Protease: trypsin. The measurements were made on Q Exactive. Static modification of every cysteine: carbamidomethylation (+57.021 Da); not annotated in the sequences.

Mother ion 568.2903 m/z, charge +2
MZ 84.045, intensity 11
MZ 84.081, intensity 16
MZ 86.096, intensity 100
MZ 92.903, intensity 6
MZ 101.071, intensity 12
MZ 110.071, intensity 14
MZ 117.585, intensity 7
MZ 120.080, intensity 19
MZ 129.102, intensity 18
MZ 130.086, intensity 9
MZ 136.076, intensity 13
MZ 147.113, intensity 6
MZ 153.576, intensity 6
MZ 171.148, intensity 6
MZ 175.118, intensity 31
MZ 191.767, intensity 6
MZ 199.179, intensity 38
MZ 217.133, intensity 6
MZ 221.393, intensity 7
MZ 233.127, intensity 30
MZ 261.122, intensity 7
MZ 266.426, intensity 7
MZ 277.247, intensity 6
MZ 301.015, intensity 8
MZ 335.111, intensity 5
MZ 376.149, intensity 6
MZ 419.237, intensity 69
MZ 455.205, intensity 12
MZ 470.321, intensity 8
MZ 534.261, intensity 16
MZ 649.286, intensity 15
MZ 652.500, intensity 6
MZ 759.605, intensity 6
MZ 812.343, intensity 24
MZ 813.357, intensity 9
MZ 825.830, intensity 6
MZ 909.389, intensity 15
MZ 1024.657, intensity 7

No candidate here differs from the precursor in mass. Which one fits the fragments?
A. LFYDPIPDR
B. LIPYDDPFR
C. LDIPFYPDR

Choose B, LIPYDDPFR.

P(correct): 0.99
Peak labels: immonium L/I (86.096), y3 (419.237), a2 (199.179), y1 (175.118), internal PY-CO (233.127), y6 (812.343), immonium F (120.080), y4 (534.261), y5 (649.286), y7 (909.389), immonium Y (136.076), y7++ (455.205), internal PY (261.122), internal PYD (376.149)